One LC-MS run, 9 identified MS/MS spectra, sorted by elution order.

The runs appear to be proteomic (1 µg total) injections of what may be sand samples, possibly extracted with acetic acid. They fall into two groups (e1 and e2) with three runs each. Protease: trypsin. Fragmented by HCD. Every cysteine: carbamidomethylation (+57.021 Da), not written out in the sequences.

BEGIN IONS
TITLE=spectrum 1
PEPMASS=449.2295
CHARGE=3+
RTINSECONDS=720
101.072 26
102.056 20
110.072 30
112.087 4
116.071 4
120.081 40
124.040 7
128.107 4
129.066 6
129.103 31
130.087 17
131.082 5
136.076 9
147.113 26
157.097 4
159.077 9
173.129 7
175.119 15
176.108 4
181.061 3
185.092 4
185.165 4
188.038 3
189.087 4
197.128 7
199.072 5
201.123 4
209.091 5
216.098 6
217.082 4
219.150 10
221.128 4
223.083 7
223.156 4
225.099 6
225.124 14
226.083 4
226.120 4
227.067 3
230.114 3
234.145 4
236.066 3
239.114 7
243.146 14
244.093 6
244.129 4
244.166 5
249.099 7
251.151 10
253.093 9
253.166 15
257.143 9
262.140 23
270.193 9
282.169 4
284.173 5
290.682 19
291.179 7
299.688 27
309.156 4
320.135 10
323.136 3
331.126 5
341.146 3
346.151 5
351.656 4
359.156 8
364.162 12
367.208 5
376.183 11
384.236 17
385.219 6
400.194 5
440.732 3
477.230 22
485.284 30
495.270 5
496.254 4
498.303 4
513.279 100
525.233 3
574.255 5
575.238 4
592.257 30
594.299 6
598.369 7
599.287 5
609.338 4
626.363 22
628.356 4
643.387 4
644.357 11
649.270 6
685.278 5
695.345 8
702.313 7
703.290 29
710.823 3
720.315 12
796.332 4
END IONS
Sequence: LRNELQDTNDK
Chance of being right: 99%
Precursor error: +2.5 ppm
Share of listed intensity explained: 51%
Order taken from the database: L1-R2
Matched peaks: 513.279 is b4 | 129.103 is y1-H2O | 485.284 is a4 | 592.257 is y5 | 703.290 is y6-NH3 | 147.113 is y1 | 101.072 is imm. Q | 262.140 is y2 | 626.363 is b5 | 477.230 is y4 | 102.056 is imm. E | 130.087 is y1-NH3 | 384.236 is b3 | 253.166 is b2-NH3 | 720.315 is y6 | 376.183 is y3 | 257.143 is b4 2+ | 270.193 is b2 | 359.156 is y3-NH3 | 702.313 is y6-H2O | 598.369 is a5 | 495.270 is b4-H2O | 400.194 is internal RNE | 367.208 is b3-NH3 | 331.126 is internal DTN | 244.129 is y2-H2O | 609.338 is b5-NH3 | 496.254 is b4-NH3 | 351.656 is y6-H2O 2+ | 112.087 is imm. R-NH3 | 230.114 is y4-H2O 2+

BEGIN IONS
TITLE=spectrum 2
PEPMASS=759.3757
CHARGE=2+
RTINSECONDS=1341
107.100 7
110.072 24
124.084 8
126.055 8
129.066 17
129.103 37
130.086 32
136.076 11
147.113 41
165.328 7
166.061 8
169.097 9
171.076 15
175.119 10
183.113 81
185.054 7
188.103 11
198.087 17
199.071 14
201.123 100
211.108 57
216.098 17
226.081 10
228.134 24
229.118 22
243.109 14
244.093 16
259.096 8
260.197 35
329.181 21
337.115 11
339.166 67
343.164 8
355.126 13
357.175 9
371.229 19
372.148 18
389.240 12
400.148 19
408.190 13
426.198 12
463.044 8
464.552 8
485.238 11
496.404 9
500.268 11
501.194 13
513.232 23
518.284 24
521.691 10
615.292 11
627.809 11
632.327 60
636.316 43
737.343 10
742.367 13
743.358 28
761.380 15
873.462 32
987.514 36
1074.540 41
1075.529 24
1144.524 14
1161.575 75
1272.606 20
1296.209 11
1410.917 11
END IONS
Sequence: EVQSSNLQNEELK
Chance of being right: 99%
Precursor error: -0.0 ppm
Share of listed intensity explained: 71%
Order taken from the database: E1-V2, L7-Q8
Matched peaks: 201.123 is a2 | 1161.575 is y10 | 339.166 is b3-H2O | 632.327 is y5 | 211.108 is b2-H2O | 636.316 is y11-H2O 2+ | 147.113 is y1 | 1074.540 is y9 | 129.103 is y1-H2O | 987.514 is y8 | 260.197 is y2 | 873.462 is y7 | 130.086 is y1-NH3 | 743.358 is y6-NH3 | 228.134 is internal VQ | 518.284 is y4 | 513.232 is b5-H2O | 229.118 is b2 | 329.181 is a3 | 1272.606 is y11-NH3 | 371.229 is y3-H2O | 372.148 is internal QNE | 198.087 is internal QS-H2O | 216.098 is internal QS | 244.093 is internal NE | 243.109 is internal QN | 742.367 is y6-H2O | 501.194 is internal QNEE | 389.240 is y3 | 426.198 is b4-H2O | 485.238 is internal LQNE | 188.103 is internal QS-CO | 615.292 is y5-NH3 | 500.268 is y4-H2O | 226.081 is internal NE-H2O | 357.175 is b3

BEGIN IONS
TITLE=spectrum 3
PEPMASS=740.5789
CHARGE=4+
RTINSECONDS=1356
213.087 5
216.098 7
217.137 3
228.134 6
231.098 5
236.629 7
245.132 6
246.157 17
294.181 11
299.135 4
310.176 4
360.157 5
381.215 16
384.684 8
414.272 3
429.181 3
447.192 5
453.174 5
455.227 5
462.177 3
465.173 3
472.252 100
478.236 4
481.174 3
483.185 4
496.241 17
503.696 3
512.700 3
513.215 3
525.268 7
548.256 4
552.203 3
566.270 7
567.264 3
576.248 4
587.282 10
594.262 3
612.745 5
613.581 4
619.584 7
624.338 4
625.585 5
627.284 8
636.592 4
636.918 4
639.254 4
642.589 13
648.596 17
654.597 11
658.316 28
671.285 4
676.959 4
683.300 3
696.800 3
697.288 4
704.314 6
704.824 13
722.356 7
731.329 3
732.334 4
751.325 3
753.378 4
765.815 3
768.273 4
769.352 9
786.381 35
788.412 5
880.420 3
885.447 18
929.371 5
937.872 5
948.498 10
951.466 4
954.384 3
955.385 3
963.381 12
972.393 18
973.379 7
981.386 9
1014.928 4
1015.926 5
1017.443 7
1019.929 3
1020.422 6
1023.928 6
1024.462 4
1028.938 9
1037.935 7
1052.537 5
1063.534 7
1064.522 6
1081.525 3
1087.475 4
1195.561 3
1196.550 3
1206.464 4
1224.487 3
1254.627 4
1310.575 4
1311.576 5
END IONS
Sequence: EESHSSEHTEAPAHTEDSIVQADPEAR
Chance of being right: 99%
Precursor error: +0.0 ppm
Share of listed intensity explained: 50%
Order taken from the database: E1-H4, S6-H8, E10-A11, P12-A13, H14-D17, P24-E25, A26-R27
Matched peaks: 472.252 is y4 | 786.381 is y7 | 658.316 is y6 | 972.393 is b18-H2O 2+ | 885.447 is y8 | 246.157 is y2 | 654.597 is b18 3+ | 587.282 is y5 | 981.386 is b18 2+ | 769.352 is y7-NH3 | 1028.938 is b19-H2O 2+ | 384.684 is y7-H2O 2+ | 236.629 is y4 2+ | 1037.935 is b19 2+ | 228.134 is internal VQ | 937.872 is b17 2+ | 231.098 is a2 | 625.585 is b17 3+ | 213.087 is internal DP | 453.174 is b8-H2O 2+ | 455.227 is y4-NH3 | 612.745 is b11 2+ | 768.273 is b7-H2O | 483.185 is b4 | 1206.464 is b11-H2O | 1087.475 is b20 2+ | 696.800 is b13 2+ | 1195.561 is y22 2+ | 1224.487 is b11 | 462.177 is b8 2+ | 552.203 is b5-H2O | 465.173 is b4-H2O | 503.696 is b9-H2O 2+ | 512.700 is b9 2+

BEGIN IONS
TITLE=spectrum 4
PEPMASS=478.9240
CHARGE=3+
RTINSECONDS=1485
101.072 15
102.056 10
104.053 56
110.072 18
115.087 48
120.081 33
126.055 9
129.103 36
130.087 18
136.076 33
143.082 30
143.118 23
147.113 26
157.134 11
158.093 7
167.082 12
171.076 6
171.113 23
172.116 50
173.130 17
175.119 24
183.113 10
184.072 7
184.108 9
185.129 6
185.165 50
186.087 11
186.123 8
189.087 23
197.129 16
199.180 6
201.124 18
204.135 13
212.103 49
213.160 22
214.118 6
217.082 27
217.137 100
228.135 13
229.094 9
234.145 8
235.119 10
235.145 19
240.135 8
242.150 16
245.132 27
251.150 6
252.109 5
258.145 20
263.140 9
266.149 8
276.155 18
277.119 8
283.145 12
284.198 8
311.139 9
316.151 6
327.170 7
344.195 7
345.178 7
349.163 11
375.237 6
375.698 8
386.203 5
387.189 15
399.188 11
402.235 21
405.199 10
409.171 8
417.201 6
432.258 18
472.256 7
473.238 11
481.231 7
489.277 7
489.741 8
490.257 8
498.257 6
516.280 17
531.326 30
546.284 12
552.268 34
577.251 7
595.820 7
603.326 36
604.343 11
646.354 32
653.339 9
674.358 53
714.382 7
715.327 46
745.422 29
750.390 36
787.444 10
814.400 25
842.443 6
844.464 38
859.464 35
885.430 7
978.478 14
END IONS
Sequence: MLVINNPHNPTGK
Chance of being right: 90%
Competing matches: MIVINNPHNPTGK - 10%
Precursor error: +3.7 ppm
Share of listed intensity explained: 25%
Order taken from the database: M1-L2, P10-T11
Matched peaks (best match): 217.137 is a2 | 104.053 is imm. M | 750.390 is y7 | 129.103 is y1-H2O | 245.132 is b2 | 147.113 is y1 | 402.235 is y4 | 130.087 is y1-NH3 | 110.072 is imm. H | 516.280 is y5 | 978.478 is y9 | 204.135 is y2 | 546.284 is y10 2+ | 349.163 is internal NPH | 653.339 is y6 | 375.698 is y7 2+ | 489.741 is y9 2+ | 186.123 is y2-H2O | 481.231 is y9-NH3 2+ | 327.170 is y6 2+ | 595.820 is y11 2+
Likely co-fragmented peptide: LGLANNSIR, 2+, precursor 479.28. Ions: 171.113 is b2 | 175.119 is y1 | 284.198 is b3 | 375.237 is y3 | 489.277 is y4 | 603.326 is y5 | 674.358 is y6 | 787.444 is y7 | 844.464 is y8

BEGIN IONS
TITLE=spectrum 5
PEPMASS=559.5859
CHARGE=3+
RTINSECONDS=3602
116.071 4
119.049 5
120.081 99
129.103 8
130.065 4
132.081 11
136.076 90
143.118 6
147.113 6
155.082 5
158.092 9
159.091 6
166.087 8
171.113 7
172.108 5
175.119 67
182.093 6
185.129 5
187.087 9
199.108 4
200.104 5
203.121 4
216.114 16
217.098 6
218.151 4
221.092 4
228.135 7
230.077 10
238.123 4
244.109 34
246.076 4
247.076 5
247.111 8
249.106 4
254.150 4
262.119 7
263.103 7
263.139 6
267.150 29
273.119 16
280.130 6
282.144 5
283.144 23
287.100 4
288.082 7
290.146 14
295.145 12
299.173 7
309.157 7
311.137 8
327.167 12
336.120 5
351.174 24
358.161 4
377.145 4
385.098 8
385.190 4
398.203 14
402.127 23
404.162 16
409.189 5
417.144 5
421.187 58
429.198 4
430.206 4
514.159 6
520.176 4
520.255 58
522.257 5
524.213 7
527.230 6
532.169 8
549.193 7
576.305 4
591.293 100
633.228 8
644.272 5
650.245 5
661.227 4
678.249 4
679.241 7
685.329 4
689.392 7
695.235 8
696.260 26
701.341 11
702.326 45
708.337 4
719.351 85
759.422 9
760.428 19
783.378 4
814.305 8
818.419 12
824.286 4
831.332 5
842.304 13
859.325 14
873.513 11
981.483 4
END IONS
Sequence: FFNDGDYVQAVMDR
Chance of being right: 99%
Precursor error: +3.5 ppm
Share of listed intensity explained: 69%
Order taken from the database: G5-D6
Matched peaks: 591.293 is y5 | 120.081 is imm. F | 136.076 is imm. Y | 719.351 is y6 | 175.119 is y1 | 520.255 is y4 | 421.187 is y3 | 702.326 is y6-NH3 | 267.150 is a2 | 696.260 is b6 | 351.174 is y6-H2O 2+ | 402.127 is internal NDGD | 404.162 is y3-NH3 | 273.119 is y2-NH3 | 290.146 is y2 | 859.325 is b7 | 842.304 is b7-NH3 | 295.145 is b2 | 818.419 is y7 | 701.341 is y6-H2O | 230.077 is internal ND | 158.092 is y1-NH3 | 299.173 is internal VQA | 679.241 is b6-NH3 | 171.113 is internal AV | 524.213 is b4 | 262.119 is internal FN | 228.135 is internal VQ | 288.082 is internal DGD | 143.118 is internal AV-CO | 263.139 is internal YV | 247.076 is internal MD | 200.104 is internal QA | 336.120 is internal GDY | 831.332 is a7 | 409.189 is b3 | 172.108 is internal QA-CO | 981.483 is y8 | 678.249 is b6-H2O | 287.100 is internal NDG | 377.145 is internal FND

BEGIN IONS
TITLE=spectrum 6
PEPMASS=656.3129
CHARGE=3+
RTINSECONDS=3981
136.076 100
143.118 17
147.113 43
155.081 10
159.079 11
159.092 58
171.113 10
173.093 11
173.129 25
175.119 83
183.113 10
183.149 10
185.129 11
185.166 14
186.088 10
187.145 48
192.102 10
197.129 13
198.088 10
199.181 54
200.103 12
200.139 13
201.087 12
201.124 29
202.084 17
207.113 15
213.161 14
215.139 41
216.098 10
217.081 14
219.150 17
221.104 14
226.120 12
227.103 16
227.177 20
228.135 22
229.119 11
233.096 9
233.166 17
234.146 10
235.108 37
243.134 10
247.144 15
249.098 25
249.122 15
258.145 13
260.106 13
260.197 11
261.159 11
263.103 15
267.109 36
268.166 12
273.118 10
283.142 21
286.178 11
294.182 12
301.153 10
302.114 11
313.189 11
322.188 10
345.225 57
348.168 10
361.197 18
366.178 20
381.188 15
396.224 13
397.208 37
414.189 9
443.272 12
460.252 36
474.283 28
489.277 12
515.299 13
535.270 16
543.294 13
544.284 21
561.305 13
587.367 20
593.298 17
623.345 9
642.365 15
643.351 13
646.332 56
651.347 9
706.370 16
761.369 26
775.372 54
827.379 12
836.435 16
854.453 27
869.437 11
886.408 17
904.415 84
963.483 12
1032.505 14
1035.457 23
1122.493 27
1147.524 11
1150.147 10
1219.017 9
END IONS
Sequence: QATLFVANSMEEWDAVR
Chance of being right: 90%
Precursor error: -4.4 ppm
Share of listed intensity explained: 33%
Order taken from the database: Q1-A2, L4-F5, V6-N8, A15-V16
Matched peaks: 904.415 is y7 | 175.119 is y1 | 159.092 is imm. W | 345.225 is y3 | 646.332 is y5 | 775.372 is y6 | 397.208 is b4-NH3 | 460.252 is y4 | 1122.493 is y9 | 1035.457 is y8 | 283.142 is b3-H2O | 886.408 is y7-H2O | 642.365 is b6-H2O | 543.294 is b5-H2O | 561.305 is b5 | 396.224 is b4-H2O | 643.351 is b6-NH3 | 268.166 is internal ATL-H2O | 200.103 is b2 | 286.178 is internal ATL | 273.118 is internal ANS | 301.153 is b3

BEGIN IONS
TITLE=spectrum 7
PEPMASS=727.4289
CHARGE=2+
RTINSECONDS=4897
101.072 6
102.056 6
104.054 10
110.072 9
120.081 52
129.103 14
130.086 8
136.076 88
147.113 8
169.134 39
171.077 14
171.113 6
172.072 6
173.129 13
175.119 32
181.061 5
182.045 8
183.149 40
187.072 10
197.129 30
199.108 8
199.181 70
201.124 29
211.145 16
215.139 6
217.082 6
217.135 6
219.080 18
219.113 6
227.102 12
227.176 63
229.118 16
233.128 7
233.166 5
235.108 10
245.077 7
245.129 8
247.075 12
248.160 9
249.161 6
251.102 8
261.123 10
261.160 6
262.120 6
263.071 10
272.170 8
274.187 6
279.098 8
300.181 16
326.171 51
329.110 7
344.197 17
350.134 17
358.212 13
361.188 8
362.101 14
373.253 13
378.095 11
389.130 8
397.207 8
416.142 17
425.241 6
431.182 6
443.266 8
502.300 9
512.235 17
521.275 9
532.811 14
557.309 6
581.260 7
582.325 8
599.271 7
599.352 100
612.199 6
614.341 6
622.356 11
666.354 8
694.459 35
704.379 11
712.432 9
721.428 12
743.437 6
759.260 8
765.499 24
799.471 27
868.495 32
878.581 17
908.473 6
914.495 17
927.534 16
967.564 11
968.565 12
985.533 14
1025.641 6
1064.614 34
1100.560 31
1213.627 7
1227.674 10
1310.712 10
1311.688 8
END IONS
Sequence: ILYPVFVNFLTK
Chance of being right: 99%
Precursor error: +3.6 ppm
Share of listed intensity explained: 32%
Order taken from the database: N8-L10
Matched peaks: 136.076 is imm. Y | 199.181 is a2 | 227.176 is b2 | 120.081 is imm. F | 1064.614 is y9 | 868.495 is y7 | 344.197 is internal PVF | 129.103 is y1-H2O | 532.811 is y9 2+ | 721.428 is y6 | 968.565 is y8 13C | 622.356 is y5 | 967.564 is y8 | 704.379 is internal PVFVNF | 1227.674 is y10 | 248.160 is y2 | 147.113 is y1 | 130.086 is y1-NH3 | 361.188 is internal FVN | 443.266 is internal PVFV | 614.341 is y10 2+ | 557.309 is internal PVFVN

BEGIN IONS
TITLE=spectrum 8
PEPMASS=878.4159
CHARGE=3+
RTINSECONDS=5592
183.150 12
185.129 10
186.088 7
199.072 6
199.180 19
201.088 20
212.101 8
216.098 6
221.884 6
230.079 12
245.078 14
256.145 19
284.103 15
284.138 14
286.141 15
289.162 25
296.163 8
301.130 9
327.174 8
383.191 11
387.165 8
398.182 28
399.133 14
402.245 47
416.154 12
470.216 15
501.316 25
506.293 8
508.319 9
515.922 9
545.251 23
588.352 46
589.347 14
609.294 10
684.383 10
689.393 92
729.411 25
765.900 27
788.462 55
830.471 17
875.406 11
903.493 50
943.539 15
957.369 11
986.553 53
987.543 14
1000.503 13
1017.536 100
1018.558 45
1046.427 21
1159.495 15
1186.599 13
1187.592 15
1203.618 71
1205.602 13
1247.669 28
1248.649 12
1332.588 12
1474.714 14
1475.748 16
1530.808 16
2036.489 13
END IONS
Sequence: EAIDESGTDGALGDVWNDVTSVLNR
Chance of being right: 99%
Precursor error: +0.2 ppm
Share of listed intensity explained: 55%
Order taken from the database: E1-A2, I3-A11, G13-V15, N24-R25
Matched peaks: 1017.536 is y9 | 689.393 is y6 | 1203.618 is y10 | 788.462 is y7 | 903.493 is y8 | 402.245 is y3 | 588.352 is y5 | 289.162 is y2 | 501.316 is y4 | 1046.427 is b11 | 201.088 is b2 | 286.141 is internal LGD | 1159.495 is b12 | 1187.592 is y10-NH3 13C | 1474.714 is y13 | 245.078 is internal DE | 1186.599 is y10-NH3 | 1000.503 is y9-NH3 | 230.079 is internal ND | 416.154 is internal WND | 957.369 is b10-H2O | 185.129 is internal AI | 301.130 is internal WN | 296.163 is b3-H2O

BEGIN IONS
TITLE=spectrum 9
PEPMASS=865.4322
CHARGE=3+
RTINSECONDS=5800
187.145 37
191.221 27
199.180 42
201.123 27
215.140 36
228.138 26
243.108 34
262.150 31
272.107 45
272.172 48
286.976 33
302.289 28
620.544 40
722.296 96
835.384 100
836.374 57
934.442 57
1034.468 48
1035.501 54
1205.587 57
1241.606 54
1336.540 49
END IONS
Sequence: TLEEVNQLLDSM(ox)GLTVLSEEDSR
Chance of being right: 90%
Precursor error: +12.3 ppm
Share of listed intensity explained: 51%
Order taken from the database: T1-L2, E3-M12, G13-L14, S18-D21, S22-R23
Matched peaks: 835.384 is y7 | 722.296 is y6 | 1205.587 is y11 | 934.442 is y8 | 1035.501 is y9 | 187.145 is a2 | 215.140 is b2 | 243.108 is internal NQ | 262.150 is y2 | 201.123 is internal TV